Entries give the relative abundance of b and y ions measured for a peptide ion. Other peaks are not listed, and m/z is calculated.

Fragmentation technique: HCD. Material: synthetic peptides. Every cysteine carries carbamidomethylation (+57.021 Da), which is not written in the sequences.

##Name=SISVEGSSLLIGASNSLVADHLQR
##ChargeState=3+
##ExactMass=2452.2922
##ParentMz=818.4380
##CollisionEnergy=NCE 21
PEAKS
(175.119 11) [y1]
(201.123 400) [b2]
(288.155 178) [b3]
(303.178 11) [y2]
(387.224 78) [b4]
(516.266 144) [b5]
(553.320 22) [y4]
(573.288 22) [b6]
(576.810 22) [y10²⁺]
(620.326 44) [y11²⁺]
(655.844 100) [y12²⁺]
(660.320 33) [b7]
(668.347 22) [y5]
(684.355 422) [y13²⁺]
(739.385 56) [y6]
(740.897 311) [y14²⁺]
(747.352 22) [b8]
(797.439 322) [y15²⁺]
(838.453 33) [y7]
(853.981 178) [y16²⁺]
(860.436 11) [b9]
(897.497 233) [y17²⁺]
(941.013 189) [y18²⁺]
(951.537 11) [y8]
(969.524 1000) [y19²⁺]
(973.520 22) [b10]
(1034.045 1000) [y20²⁺]
(1083.579 256) [y21²⁺]
(1086.604 22) [b11]
(1127.095 978) [y22²⁺]
(1239.644 22) [y11]
(1367.703 44) [y13]
(1480.787 11) [y14]

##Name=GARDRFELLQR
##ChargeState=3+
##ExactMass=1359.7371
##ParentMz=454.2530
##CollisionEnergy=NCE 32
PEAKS
(129.066 95) [b2]
(175.119 1000) [y1]
(278.651 95) [b5²⁺]
(303.178 286) [y2]
(400.194 143) [b4]
(416.262 428) [y3]
(416.707 428) [b7²⁺]
(473.249 286) [b8²⁺]
(481.283 286) [y7²⁺]
(529.346 428) [y4]
(529.791 428) [b9²⁺]
(538.796 428) [y8²⁺]
(593.820 238) [b10²⁺]
(658.388 190) [y5]
(805.457 95) [y6]

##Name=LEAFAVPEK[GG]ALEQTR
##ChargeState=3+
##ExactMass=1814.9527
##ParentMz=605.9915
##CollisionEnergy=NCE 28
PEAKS
(175.119 20) [y1]
(243.134 280) [b2]
(276.167 20) [y2]
(314.171 100) [b3]
(404.225 30) [y3]
(461.239 10) [b4]
(480.267 30) [y7²⁺]
(532.277 30) [b5]
(533.268 90) [y4]
(593.315 1000) [y9²⁺]
(631.345 30) [b6]
(642.849 170) [y10²⁺]
(646.352 90) [y5]
(678.367 50) [y11²⁺]
(717.389 100) [y6]
(751.902 60) [y12²⁺]
(787.420 130) [y13²⁺]
(851.942 30) [y14²⁺]
(959.527 40) [y7]
(1088.569 20) [y8]
(1185.622 360) [y9]
(1284.691 10) [y10]

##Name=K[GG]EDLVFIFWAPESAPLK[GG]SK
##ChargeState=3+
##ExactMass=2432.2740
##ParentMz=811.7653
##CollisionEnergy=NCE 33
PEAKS
(147.113 30) [y1]
(234.145 60) [y2]
(343.713 20) [y5²⁺]
(372.188 30) [b2]
(423.721 40) [b6²⁺]
(476.283 150) [y3]
(480.263 60) [b7²⁺]
(487.215 30) [b3]
(535.796 460) [y9²⁺]
(553.798 20) [b8²⁺]
(571.314 50) [y10²⁺]
(589.367 30) [y4]
(600.299 60) [b4]
(646.837 30) [b9²⁺]
(682.356 20) [b10²⁺]
(686.420 760) [y5]
(699.367 220) [b5]
(757.457 150) [y6]
(844.489 340) [y7]
(846.436 410) [b6]
(959.520 340) [b7]
(973.531 130) [y8]
(1070.584 1000) [y9]
(1106.588 410) [b8]
(1141.621 170) [y10]
(1292.667 30) [b9]
(1327.700 50) [y11]
(1363.704 60) [b10]
(1474.769 10) [y12]

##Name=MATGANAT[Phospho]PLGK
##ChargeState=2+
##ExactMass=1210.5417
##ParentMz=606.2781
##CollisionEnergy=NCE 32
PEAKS
(147.113 240) [y1]
(203.085 620) [b2]
(204.134 420) [y2]
(304.133 220) [b3]
(361.154 70) [b4]
(414.271 1000) [y4]
(426.205 50) [y8²⁺]
(432.191 100) [b5]
(505.239 110) [y10²⁺]
(595.285 70) [y5]
(666.322 210) [y6]
(780.365 340) [y7]
(851.402 280) [y8]
(908.424 510) [y9]
(1009.471 420) [y10]
(1080.509 190) [y11]

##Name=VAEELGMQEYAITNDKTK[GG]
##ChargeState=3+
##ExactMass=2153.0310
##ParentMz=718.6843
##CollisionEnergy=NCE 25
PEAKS
(171.113 300) [b2]
(261.156 90) [y1]
(300.155 110) [b3]
(362.203 60) [y2]
(410.712 150) [y6²⁺]
(429.198 160) [b4]
(467.254 130) [y7²⁺]
(490.298 70) [y3]
(502.772 50) [y8²⁺]
(542.282 190) [b5]
(599.304 70) [b6]
(605.325 170) [y4]
(712.854 100) [y11²⁺]
(719.368 680) [y5]
(730.344 70) [b7]
(778.375 90) [y12²⁺]
(806.885 490) [y13²⁺]
(820.416 1000) [y6]
(858.403 80) [b8]
(863.427 290) [y14²⁺]
(927.949 250) [y15²⁺]
(933.500 380) [y7]
(987.445 270) [b9]
(992.470 500) [y16²⁺]
(1004.537 350) [y8]
(1027.989 320) [y17²⁺]
(1150.509 70) [b10]
(1167.600 120) [y9]
(1221.546 180) [b11]
(1296.643 70) [y10]

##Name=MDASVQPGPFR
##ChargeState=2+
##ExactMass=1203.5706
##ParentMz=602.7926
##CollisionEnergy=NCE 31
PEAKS
(175.119 40) [y1]
(247.075 330) [b2]
(318.112 160) [b3]
(405.144 80) [b4]
(419.240 30) [y3]
(504.212 20) [b5]
(573.314 1000) [y5]
(701.373 390) [y6]
(800.441 220) [y7]
(887.473 230) [y8]
(958.510 230) [y9]
(1073.537 200) [y10]

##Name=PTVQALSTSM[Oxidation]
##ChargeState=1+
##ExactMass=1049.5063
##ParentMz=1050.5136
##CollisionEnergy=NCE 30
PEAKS
(166.053 70) [y1]
(199.108 180) [b2]
(253.085 200) [y2]
(298.176 210) [b3]
(354.133 80) [y3]
(426.235 700) [b4]
(441.165 140) [y4]
(497.272 1000) [b5]
(554.249 100) [y5]
(610.356 520) [b6]
(625.286 100) [y6]
(697.388 130) [b7]

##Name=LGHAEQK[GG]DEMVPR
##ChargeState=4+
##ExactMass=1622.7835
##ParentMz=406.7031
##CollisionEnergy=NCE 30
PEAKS
(136.589 60) [y2²⁺]
(175.119 270) [y1]
(254.629 20) [b5²⁺]
(272.172 1000) [y2]
(308.172 80) [b3]
(318.659 20) [b6²⁺]
(371.240 220) [y3]
(379.209 50) [b4]
(485.233 20) [y11³⁺]
(497.241 40) [b8²⁺]
(502.281 180) [y4]
(504.240 20) [y12³⁺]
(508.251 70) [b5]
(561.762 40) [b9²⁺]
(631.323 60) [y5]
(636.310 90) [b6]
(746.350 70) [y6]
(878.448 30) [b7]

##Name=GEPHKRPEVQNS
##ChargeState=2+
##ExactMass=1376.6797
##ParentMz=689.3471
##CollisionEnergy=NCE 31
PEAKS
(187.071 68) [b2]
(220.093 45) [y2]
(348.151 68) [y3]
(421.183 45) [b4]
(547.789 91) [y9²⁺]
(549.278 45) [b5]
(579.804 159) [b10²⁺]
(596.315 1000) [y10²⁺]
(636.826 136) [b11²⁺]
(673.315 68) [y6]
(705.379 91) [b6]
(829.416 114) [y7]
(931.474 68) [b8]
(957.511 114) [y8]
(1030.543 91) [b9]
(1191.623 68) [y10]